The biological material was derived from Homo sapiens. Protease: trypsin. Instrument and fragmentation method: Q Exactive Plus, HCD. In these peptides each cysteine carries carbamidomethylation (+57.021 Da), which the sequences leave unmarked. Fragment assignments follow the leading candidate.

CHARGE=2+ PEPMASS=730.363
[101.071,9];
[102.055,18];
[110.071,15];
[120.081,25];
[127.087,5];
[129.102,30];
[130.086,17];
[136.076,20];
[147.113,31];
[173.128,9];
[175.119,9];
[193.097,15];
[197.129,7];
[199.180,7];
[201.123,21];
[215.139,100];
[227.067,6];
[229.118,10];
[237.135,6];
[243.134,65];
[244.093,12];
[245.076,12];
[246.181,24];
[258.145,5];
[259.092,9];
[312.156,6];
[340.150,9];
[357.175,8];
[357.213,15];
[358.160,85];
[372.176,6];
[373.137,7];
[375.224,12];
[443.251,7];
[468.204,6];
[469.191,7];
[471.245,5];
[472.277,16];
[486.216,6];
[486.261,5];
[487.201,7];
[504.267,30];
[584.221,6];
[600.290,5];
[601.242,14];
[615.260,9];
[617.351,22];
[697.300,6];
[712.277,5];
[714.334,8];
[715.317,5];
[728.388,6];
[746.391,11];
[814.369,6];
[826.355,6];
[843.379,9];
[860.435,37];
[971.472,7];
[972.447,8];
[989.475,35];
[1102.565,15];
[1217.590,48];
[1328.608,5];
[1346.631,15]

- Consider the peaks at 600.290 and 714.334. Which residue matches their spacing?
  The gap equals 114.044 and corresponds to asparagine (N), which has a residue mass of 114.043.

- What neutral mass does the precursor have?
  It is 1458.711 Da, since (m/z − 1.00728) × 2 gives that value.

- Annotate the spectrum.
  {"imm. E": 102.055, "y1-H2O": 129.102, "y1-NH3": 130.086, "y1": 147.113, "int(DL-CO)": 201.123, "a2": 215.139, "int(ED-H2O)": 227.067, "int(DL)": 229.118, "b2": 243.134, "int(EN)": 244.093, "int(ED)": 245.076, "y2": 246.181, "int(EE)": 259.092, "b3-H2O": 340.150, "int(LEN)": 357.175, "y3-H2O": 357.213, "b3": 358.160, "int(EIE)": 372.176, "int(ENE)": 373.137, "y3": 375.224, "a4": 443.251, "b4": 471.245, "int(LENE)": 486.216, "int(EDLE)": 487.201, "y4": 504.267, "b5": 600.290, "y5": 617.351, "b6-NH3": 697.300, "b6": 714.334, "y6-H2O": 728.388, "y6": 746.391, "b7": 843.379, "y7": 860.435, "y8-H2O": 971.472, "y8-NH3": 972.447, "y8": 989.475, "y9": 1102.565, "y10": 1217.590, "y11": 1346.631}

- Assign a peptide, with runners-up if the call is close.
  IEDLENEIEEVK
Assignment confidence: 99%

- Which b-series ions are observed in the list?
  b2, b3, b4, b5, b6 and b7.

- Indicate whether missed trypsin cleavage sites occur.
  There are none.